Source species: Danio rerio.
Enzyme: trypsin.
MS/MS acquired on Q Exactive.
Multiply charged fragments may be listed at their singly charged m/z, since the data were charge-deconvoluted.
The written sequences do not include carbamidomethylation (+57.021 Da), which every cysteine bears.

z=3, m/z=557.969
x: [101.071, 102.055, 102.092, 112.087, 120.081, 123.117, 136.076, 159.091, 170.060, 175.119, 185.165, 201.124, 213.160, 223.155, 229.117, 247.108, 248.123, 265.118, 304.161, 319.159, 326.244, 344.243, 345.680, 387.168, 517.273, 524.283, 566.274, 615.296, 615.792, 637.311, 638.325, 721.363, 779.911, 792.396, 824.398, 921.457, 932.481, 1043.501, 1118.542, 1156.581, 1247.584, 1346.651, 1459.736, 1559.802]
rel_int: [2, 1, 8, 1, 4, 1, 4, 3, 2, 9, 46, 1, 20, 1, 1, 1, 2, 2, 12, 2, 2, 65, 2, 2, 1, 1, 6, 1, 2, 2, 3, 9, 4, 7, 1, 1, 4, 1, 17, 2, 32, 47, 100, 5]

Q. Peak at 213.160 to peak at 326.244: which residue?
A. A difference of 113.084 is observed; it matches leucine or isoleucine (L/I), residue mass 113.084.

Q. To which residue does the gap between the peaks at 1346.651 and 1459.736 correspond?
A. A gap of 113.085 fits leucine or isoleucine (L/I), residue mass 113.084.

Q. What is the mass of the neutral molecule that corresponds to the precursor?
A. That works out to 1670.885 Da: (m/z − 1.00728) × 3.

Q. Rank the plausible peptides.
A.
#1 LVIVEGELERTEER - 99%

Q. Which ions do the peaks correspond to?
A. imm E at 102.055; imm R-NH3 at 112.087; y1 at 175.119; a2 at 185.165; int. VE-CO at 201.124; b2 at 213.160; int. VE at 229.117; y2 at 304.161; b3 at 326.244; y5^2 at 345.680; y10-H2O^2 at 615.296; y12-H2O^2 at 721.363; y13^2 at 779.911; y7 at 932.481; y8-H2O at 1043.501; y9 at 1118.542; y10 at 1247.584; y11 at 1346.651; y12 at 1459.736

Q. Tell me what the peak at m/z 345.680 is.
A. The signal at m/z 345.680 corresponds to y5^2, namely the last 5 residues (RTEER), charge 2+.

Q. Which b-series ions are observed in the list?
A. b2 and b3.